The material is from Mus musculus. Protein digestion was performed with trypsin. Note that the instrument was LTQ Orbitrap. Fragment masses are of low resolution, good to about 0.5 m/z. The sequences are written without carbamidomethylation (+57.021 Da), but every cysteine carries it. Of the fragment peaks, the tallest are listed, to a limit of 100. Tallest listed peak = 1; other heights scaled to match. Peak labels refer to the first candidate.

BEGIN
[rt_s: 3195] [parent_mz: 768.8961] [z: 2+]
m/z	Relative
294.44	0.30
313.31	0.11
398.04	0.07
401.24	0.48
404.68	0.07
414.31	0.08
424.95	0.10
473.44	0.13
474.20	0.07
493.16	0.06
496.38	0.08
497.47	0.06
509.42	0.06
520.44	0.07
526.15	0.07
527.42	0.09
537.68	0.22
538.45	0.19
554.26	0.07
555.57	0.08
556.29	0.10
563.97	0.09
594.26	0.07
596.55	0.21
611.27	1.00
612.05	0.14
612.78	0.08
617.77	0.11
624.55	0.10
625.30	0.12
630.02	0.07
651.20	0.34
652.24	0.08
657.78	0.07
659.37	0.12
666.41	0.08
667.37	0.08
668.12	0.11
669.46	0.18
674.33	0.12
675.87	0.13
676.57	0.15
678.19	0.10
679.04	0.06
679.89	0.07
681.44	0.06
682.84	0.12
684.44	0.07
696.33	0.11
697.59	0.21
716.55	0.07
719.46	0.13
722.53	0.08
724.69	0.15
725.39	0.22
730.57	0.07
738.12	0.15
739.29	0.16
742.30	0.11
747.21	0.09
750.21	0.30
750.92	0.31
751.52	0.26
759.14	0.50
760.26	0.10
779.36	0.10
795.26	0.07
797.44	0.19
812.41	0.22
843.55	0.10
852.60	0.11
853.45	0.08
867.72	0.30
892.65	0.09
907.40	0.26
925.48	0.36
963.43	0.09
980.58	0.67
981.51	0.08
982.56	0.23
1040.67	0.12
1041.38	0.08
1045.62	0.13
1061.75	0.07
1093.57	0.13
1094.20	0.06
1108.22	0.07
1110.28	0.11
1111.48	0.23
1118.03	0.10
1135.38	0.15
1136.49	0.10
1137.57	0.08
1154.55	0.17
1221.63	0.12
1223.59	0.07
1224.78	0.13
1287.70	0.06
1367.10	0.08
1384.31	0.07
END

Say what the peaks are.
725.39 (y6); 853.45 (y7 +Q); 982.56 (y8 +E); 1111.48 (y9 +E); 556.29 (y9^2); 612.78 (y10^2 +L); 313.31 (b3 +IAQ); 684.44 (b6 +LEE); 812.41 (b7 +Q); 925.48 (b8 +L); 1040.67 (b9 +D); 1154.55 (b10 +N); 594.26 (y5-H2O); 666.41 (b6-H2O); 667.37 (b6-NH3); 907.40 (b8-H2O)

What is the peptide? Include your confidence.
IAQLEEQLDNETK(+6)
Est. probability: 99%
Runners-up: none

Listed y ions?
y6, y7, y8, y9 and y10.

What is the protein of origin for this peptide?
Myosin-9 (Myh9, Q8VDD5), residues 1816 to 1828.

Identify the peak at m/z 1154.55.
m/z 1154.55 is assigned as b10, that is, the first 10 residues (IAQLEEQLDN), charge 1+.